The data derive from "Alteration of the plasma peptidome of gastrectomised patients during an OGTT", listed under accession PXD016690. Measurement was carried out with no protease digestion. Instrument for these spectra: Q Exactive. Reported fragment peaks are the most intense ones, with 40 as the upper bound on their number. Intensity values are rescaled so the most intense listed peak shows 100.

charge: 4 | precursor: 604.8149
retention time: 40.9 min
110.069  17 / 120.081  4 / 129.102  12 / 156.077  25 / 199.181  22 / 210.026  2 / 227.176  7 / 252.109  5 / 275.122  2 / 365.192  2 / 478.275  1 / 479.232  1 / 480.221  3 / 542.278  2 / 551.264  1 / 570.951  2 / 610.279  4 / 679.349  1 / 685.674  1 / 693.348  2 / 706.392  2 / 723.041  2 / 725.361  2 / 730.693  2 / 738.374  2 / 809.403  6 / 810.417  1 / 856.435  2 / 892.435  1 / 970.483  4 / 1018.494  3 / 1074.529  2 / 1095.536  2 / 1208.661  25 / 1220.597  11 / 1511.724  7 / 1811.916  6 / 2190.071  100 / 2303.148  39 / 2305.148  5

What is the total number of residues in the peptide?
It has 22 residues.

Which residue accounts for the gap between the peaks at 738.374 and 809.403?
Between the peaks lies a gap of 71.029, matching alanine (A), for which the residue mass is 71.037.

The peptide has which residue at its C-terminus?
It is histidine (H).

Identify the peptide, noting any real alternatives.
{"ILGGHLDAKGSFPWQAKMVSHH": "99%"}

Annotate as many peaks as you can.
110.069 is imm H; 120.081 is imm F; 156.077 is y1; 199.181 is a2; 227.176 is b2; 252.109 is int. GGH; 365.192 is int. LGGH; 478.275 is b5; 479.232 is y4; 570.951 is y15 3+; 610.279 is y5; 706.392 is b7; 730.693 is y20 3+; 738.374 is y6; 809.403 is y7; 1095.536 is y20 2+; 1220.597 is y10; 1511.724 is y13; 2190.071 is y20; 2303.148 is y21